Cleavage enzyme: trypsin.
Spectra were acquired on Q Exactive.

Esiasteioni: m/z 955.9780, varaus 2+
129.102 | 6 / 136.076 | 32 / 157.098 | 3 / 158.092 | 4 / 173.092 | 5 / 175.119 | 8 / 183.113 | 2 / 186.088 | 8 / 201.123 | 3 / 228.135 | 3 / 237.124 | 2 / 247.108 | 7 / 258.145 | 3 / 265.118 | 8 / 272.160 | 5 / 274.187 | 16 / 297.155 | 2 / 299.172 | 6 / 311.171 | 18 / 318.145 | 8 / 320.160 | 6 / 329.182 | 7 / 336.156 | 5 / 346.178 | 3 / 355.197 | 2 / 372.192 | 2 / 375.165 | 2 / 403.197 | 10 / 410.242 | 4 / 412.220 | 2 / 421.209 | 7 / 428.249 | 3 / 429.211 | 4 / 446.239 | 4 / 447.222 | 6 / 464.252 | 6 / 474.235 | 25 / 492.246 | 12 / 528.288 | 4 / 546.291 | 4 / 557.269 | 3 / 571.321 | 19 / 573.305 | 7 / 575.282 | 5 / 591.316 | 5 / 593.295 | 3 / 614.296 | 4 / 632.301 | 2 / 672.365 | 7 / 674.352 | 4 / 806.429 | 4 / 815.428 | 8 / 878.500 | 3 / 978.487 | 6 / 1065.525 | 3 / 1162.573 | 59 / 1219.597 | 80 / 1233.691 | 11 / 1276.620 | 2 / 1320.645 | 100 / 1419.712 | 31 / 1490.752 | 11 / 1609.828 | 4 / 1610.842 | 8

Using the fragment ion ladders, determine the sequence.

The precursor ion (m/z 955.9780, charge 2+) has a neutral mass of 1909.941 Da.

y series, read from the C-terminus, starting from water plus a proton (19.018):
y1 175.119: +156.101 = R
y2 274.187: +99.068 = V
y 571.321: +297.134 = a gap, not read here
y 672.365: +101.044 = T
y 815.428: +143.063 = E(+14.02)
y 978.487: +163.059 = Y
y 1065.525: +87.038 = S
y 1162.573: +97.048 = P
y 1219.597: +57.024 = G
y 1320.645: +101.048 = T
y 1419.712: +99.067 = V
y 1490.752: +71.040 = A
What remains between the final y ion and the whole peptide (MH+)? 420.20 = a gap, not read here

b-ion series, N-terminus onward, starting at 1.007 (a proton):
b 157.098: +156.091 = tentatively R, or G + V, order unknown
b 320.160: +163.062 = Y
b 421.209: +101.049 = T
b 492.246: +71.037 = A
b 591.316: +99.070 = V

Together the steps give (156.091 Da)YTAVTGPSYE(+14.02)T(297.134 Da)VR, with each open stretch written as its mass.

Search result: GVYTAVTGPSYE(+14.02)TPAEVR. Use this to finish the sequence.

The gap of 156.091 is GV, calculated 156.090.
The gap of 297.134 is PAE, calculated 297.132.
Calculated mass 1909.942 Da; observed 1909.941 Da.

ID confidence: fairly confident, 90%
Assignments:
m/z 129.102: a2
m/z 136.076: imm Y
m/z 157.098: b2
m/z 158.092: y1-17
m/z 173.092: TA internal
m/z 175.119: y1
m/z 183.113: VT-18 internal
m/z 201.123: VT internal
m/z 237.124: YT-28 internal
m/z 247.108: YT-18 internal
m/z 258.145: VTG internal
m/z 265.118: YT internal
m/z 272.160: TAV internal
m/z 274.187: y2
m/z 318.145: YTA-18 internal
m/z 320.160: b3
m/z 329.182: AVTG internal
m/z 336.156: YTA internal
m/z 355.197: VTGP internal
m/z 403.197: b4-18
m/z 421.209: b4
m/z 464.252: a5
m/z 474.235: b5-18
m/z 492.246: b5
m/z 571.321: y5
m/z 573.305: b6-18
m/z 591.316: b6
m/z 672.365: y6
m/z 674.352: b7-18
m/z 815.428: y7
m/z 978.487: y8
m/z 1065.525: y9
m/z 1162.573: y10
m/z 1219.597: y11
m/z 1320.645: y12
m/z 1419.712: y13
m/z 1490.752: y14